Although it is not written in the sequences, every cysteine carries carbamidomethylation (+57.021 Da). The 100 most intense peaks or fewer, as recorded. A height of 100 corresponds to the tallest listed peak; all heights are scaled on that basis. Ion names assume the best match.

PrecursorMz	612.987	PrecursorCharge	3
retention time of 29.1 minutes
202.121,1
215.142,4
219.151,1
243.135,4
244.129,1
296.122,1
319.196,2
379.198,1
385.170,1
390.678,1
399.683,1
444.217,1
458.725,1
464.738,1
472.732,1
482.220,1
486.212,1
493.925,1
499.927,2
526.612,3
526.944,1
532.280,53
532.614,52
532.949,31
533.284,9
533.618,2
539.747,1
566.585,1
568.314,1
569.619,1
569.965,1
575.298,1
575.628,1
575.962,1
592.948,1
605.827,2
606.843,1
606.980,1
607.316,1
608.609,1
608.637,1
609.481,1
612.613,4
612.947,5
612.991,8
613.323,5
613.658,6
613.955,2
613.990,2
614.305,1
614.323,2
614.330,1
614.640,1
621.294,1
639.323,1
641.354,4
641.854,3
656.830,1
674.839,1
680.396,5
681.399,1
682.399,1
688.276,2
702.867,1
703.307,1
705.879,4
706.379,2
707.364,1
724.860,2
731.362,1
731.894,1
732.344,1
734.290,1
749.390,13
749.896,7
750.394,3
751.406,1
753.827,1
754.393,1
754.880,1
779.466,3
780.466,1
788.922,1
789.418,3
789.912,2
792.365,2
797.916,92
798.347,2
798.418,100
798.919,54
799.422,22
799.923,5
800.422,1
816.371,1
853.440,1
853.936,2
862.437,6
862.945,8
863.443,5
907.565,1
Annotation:
- 215.142: a2
- 243.135: b2
- 244.129: DK internal
- 319.196: y3
- 385.170: PSEA internal
- 499.927: y14+++
- 532.280: y15+++
- 532.614: y15+++ iso1
- 532.949: y15+++ iso2
- 533.284: y15+++ iso3
- 575.298: y16+++
- 575.628: y16+++ iso1
- 575.962: y16+++ iso2
- 605.827: y11++
- 606.980: precursor-H2O+++
- 607.316: precursor-H2O+++ iso1
- 612.991: precursor+++
- 613.323: precursor+++ iso1
- 613.658: precursor+++ iso2
- 613.990: precursor+++ iso3
- 641.354: y12++
- 641.854: y12++ iso1
- 680.396: y6
- 681.399: y6 iso1
- 705.879: y13++
- 706.379: y13++ iso1
- 749.390: y14++
- 749.896: y14++ iso1
- 750.394: y14++ iso2
- 779.466: y7
- 780.466: y7 iso1
- 788.922: y15-H2O++
- 797.916: y15++
- 798.418: y15++ iso1
- 798.919: y15++ iso2
- 799.422: y15++ iso3
- 853.440: y16-H2O++
- 853.936: y16-NH3++
- 862.437: y16++
- 862.945: y16++ iso1
- 863.443: y16++ iso2
- 907.565: y8
Assignment: IEPSEATSDKVFTLATK - 99%
Modified residues: none; Calculated monoisotopic mass: 1835.9517 Da; Bond coverage: 10 of 16; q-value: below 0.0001; Measured neutral mass: 1835.939 Da; Residues whose order the peaks leave open: T7-D9, F12-L14, A15-K17

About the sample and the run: Organism: Flavobacterium sp. F52. Sample conditions: strain: DSM2064 (UW101); material: whole cells; medium: minimal A medium with xyloglucan. Digested with trypsin. Mass spectrometer: Orbitrap Fusion.